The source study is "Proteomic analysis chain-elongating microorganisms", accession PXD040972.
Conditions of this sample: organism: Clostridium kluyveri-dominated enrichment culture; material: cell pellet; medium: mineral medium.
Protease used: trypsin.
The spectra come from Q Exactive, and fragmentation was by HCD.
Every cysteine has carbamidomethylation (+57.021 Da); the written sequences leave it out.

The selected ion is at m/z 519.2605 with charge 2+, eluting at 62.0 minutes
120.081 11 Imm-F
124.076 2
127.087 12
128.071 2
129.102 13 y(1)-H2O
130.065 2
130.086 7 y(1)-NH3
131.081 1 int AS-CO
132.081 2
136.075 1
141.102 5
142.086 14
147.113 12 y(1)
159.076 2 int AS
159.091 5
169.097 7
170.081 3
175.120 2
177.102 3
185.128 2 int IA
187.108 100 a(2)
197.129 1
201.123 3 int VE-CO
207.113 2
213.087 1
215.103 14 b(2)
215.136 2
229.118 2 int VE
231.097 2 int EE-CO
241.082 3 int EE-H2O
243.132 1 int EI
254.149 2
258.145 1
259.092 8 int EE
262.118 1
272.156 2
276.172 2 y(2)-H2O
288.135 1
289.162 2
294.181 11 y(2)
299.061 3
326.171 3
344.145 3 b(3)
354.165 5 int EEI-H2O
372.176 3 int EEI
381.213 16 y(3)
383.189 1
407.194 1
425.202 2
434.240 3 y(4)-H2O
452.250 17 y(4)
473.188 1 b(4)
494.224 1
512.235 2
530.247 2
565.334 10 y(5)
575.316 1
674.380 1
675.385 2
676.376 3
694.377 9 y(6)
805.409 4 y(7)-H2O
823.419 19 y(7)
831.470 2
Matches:
1. DVEEIASFK | 99%
PTMs: none | Precursor error: -1.2 ppm | Bonds covered: 7 of 8 | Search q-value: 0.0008 | Neutral mass: 1036.506 Da | Order not shown by the fragments: D1-V2